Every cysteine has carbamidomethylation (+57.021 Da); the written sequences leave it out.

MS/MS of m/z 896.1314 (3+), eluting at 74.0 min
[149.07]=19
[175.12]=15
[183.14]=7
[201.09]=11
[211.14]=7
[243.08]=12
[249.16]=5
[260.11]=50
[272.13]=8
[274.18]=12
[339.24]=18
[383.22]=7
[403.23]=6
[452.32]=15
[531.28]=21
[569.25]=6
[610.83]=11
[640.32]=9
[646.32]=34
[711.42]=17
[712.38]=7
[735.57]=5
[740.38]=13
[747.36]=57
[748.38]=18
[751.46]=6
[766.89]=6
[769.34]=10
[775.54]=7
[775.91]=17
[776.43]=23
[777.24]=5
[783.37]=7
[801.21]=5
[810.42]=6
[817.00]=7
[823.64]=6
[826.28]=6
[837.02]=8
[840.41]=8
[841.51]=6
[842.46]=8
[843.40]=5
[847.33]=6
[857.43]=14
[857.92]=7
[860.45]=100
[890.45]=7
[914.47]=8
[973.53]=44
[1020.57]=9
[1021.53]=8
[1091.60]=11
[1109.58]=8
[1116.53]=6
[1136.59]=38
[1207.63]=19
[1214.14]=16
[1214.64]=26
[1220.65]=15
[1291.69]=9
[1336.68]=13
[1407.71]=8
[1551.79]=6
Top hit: MQPIKIPLGDGEAEAYILTDQEVR
Posterior probability: 0.99
Molecular formula: C118H192N30O39S | Backbone bonds with an ion: 13 of 23 | Protein match: HTH La-type RNA-binding domain-containing protein (TGME49_268950, S8G965) | Position in protein: 270-293 | Species: Toxoplasma gondii | Observed mass: 2685.372 Da
Fragment assignments: y1+ = 175.12 | int PI = 211.14 | b2+ = 260.11 | int PIK = 339.24 | y3+ = 403.23 | y4+ = 531.28 | y5+ = 646.32 | b6+ = 711.42 | b14++ = 740.38 | y6+ = 747.36 | b15-H2O++ = 766.89 | b16++ = 857.43 | y7+ = 860.45 | precursor-NH3+++ = 890.45 | y8+ = 973.53 | y9+ = 1136.59 | y10+ = 1207.63 | y22++ = 1214.14 | y22++ isotope = 1214.64 | y11+ = 1336.68 | y12+ = 1407.71

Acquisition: Sample species: Toxoplasma gondii ME49. Sample details: extract: streptavidin enrichment of biotinylated proteins, in-gel tryptic digest. The sample was digested using trypsin.